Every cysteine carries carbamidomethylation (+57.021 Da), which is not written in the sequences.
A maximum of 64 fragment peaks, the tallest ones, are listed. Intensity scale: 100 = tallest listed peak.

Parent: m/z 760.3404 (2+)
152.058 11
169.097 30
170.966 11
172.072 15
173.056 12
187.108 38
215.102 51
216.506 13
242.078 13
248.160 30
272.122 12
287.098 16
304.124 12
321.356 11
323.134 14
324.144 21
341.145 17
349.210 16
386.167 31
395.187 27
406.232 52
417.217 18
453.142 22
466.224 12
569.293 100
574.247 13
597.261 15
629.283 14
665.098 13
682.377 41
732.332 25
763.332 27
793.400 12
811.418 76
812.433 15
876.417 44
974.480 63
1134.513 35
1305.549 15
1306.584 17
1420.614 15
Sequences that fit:
#1 VDGNCYEIYGTTK (secure)
Elemental formula: C65H98N16O24S
Error: +0.1 ppm
Matched intensity: 61%
Cleavages seen: 11 of 12
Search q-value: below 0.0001
Protein match: PepSY domain-containing protein (Rmet_5578, Q1LBN9)
Location: 53-65
Taxon: Cupriavidus metallidurans
Marked peaks: 248.160 [y2], 349.210 [y3], 406.232 [y4], 569.293 [y5], 682.377 [y6], 811.418 [y7], 974.480 [y8], 1134.513 [y9], 1420.614 [y12], 215.102 [b2], 272.122 [b3], 386.167 [b4], 793.400 [y7-H2O], 187.108 [a2], 172.072 [internal GN], 173.056 [internal DG], 287.098 [internal DGN], 453.142 [internal CYE]

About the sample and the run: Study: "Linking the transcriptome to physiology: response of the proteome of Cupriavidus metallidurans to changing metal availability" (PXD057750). The analysed material came from Cupriavidus metallidurans CH34. Conditions of this sample: medium: Tris-buffered mineral salt medium with sodium gluconate. The digesting enzyme was trypsin. For these measurements the instrument was Orbitrap Exploris 480 and fragmentation was done by HCD.